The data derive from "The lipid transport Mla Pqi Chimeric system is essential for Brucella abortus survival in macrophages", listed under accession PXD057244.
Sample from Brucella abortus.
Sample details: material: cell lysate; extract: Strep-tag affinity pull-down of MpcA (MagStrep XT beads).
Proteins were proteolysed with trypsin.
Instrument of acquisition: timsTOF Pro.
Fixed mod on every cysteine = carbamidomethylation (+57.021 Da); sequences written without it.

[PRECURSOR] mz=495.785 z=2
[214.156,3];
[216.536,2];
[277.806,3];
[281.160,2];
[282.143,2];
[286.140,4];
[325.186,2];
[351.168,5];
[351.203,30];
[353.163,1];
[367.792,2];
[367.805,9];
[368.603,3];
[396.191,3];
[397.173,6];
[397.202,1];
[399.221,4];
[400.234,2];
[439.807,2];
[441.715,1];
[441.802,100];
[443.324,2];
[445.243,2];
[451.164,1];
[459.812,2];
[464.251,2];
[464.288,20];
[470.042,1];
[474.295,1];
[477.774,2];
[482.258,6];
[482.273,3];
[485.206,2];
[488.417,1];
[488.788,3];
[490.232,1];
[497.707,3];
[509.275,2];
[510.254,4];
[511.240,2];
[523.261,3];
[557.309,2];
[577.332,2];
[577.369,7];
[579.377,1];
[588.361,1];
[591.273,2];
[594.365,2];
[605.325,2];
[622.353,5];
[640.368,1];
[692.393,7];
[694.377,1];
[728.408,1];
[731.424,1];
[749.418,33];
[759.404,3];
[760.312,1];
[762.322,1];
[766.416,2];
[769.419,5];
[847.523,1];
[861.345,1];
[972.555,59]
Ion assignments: 351.203 (y3+ +FGK) | 464.288 (y4+ +L) | 577.369 (y5+ +I) | 692.393 (y6+ +D) | 749.418 (y7+ +G) | 640.368 (b6+) | 281.160 (b3-H2O+) | 282.143 (b3-NH3+) | 396.191 (b4-H2O+) | 397.173 (b4-NH3+) | 509.275 (b5-H2O+) | 510.254 (b5-NH3+) | 622.353 (b6-H2O+) | 769.419 (b7-H2O+) | 214.156 (a2+) | 286.140 (internal LGD) | 399.221 (internal LGDI)
Candidate peptides:
1) QLGDILFGK (firm)
Modified residues: none
Molecular formula: C46H75N11O13
Matched intensity: 35%
Backbone bonds with an ion: 5 of 8
Protein match: DNA polymerase I (polA, Q57FP8)
Organism: Brucella abortus
Residues the ladder does not order: Q1-L2, F7-K9